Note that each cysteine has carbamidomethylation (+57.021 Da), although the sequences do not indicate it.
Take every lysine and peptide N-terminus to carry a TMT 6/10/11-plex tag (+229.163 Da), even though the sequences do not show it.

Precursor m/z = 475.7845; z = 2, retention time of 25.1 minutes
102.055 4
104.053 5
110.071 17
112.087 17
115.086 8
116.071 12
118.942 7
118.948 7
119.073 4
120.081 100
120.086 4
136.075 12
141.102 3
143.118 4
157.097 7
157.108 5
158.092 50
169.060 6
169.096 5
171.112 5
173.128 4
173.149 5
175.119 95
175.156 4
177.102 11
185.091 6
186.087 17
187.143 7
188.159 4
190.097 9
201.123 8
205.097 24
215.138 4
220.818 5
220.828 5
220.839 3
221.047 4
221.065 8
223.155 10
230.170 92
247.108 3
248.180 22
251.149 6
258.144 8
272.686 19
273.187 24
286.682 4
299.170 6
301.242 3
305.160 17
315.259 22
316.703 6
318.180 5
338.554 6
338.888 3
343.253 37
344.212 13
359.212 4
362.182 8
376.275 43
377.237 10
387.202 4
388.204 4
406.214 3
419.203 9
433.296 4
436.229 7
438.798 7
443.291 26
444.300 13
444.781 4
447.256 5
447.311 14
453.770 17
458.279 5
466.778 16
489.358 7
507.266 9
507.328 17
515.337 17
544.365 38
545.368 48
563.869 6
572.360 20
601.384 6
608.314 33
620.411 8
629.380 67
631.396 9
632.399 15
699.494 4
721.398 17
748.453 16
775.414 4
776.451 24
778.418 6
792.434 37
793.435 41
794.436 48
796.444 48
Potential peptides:
#1 LTAGGFR [near certain, 99%]
Modified residues: only the fixed ones | Precursor mass error: -0.4 ppm | Intensity explained: 47% | Backbone bonds with an ion: 6 of 6 | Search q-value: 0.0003 | Observed mass: 949.554 Da
Peak annotations: y1 = 175.119 | y4 = 436.229 | y5 = 507.266 | y6 = 608.314 | b1 = 343.253 | b2 = 444.300 | b3 = 515.337 | b4 = 572.360 | b5 = 629.380 | b6 = 776.451 | y1-H2O = 157.108 | y1-NH3 = 158.092 | y2-NH3 = 305.160 | y3-NH3 = 362.182 | y4-NH3 = 419.203 | a1 = 315.259 | a4 = 544.365 | a5 = 601.384 | a6 = 748.453 | precursor-H2O²⁺ = 466.778 | int. AGG = 186.087 | imm R-NH3 = 112.087 | imm F = 120.081 | cleaved tag = 230.170

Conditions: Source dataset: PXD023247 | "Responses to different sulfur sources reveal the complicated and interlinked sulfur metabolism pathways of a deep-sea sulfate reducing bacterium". The sample was prepared from Oceanidesulfovibrio marinus. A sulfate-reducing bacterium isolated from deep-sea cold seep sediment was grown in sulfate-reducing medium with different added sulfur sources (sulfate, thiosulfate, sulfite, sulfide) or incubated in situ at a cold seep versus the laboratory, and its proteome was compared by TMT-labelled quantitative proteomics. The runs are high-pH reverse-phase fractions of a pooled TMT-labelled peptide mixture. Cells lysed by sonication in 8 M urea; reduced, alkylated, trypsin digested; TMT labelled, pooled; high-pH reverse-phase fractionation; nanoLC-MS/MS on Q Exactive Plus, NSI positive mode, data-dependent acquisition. Sample details: run type: fraction series; strain: CS1; material: cells. Protease used: trypsin. Instrument used: Q Exactive Plus. Fragmentation used: HCD.